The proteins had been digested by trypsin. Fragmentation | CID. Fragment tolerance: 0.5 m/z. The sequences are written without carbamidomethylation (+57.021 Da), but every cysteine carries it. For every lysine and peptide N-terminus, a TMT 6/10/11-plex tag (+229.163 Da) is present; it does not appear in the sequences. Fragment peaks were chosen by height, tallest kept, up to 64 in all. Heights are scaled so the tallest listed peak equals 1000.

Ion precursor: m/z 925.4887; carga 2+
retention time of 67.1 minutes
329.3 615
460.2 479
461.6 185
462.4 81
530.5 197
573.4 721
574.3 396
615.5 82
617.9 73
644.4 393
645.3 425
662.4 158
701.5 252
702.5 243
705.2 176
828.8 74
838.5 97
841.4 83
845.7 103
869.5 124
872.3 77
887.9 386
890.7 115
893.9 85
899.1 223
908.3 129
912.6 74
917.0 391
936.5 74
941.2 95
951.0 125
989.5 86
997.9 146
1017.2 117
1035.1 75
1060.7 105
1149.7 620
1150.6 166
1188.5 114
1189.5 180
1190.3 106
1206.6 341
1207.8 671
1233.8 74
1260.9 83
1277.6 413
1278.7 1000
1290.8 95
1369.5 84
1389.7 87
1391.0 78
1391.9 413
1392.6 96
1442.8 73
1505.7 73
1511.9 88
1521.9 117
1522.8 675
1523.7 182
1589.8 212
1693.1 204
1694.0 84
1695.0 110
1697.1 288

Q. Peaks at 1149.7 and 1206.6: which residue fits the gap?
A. The step is 56.9; glycine (G) has residue mass 57.0 and matches it.

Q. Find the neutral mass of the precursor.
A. The value is 1848.963 Da, the product of (m/z − 1.00728) and 2.

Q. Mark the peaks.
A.
| m/z | ion |
|---|---|
| 573.4 | b3 |
| 1149.7 | y10 |
| 329.3 | b1 |
| 460.2 | b2 |
| 1277.6 | y12 |
| 644.4 | b4 |
| 1206.6 | y11 |
| 701.5 | b5 |
| 1189.5 | y11-NH3 |
| 1150.6 | y10 M+1 |
| 662.4 | y6 |
| 1521.9 | y14 |
| 1188.5 | b9 or y11-H2O |
| 912.6 | b7 |
| 1442.8 | b12-NH3 |

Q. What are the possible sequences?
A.
1) VMLAGPNFETVAESR | 0.99

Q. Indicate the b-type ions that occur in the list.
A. b1, b2, b3, b4, b5 and b7.

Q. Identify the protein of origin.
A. Purine nucleoside phosphorylase (Pnp, P23492, Mus musculus), residues 193 to 207; it is shared, with other genes numbering 2.

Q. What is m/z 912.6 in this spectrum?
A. The ion at m/z 912.6 is b7, corresponding to the first 7 residues (VMLAGPN), charge 1+.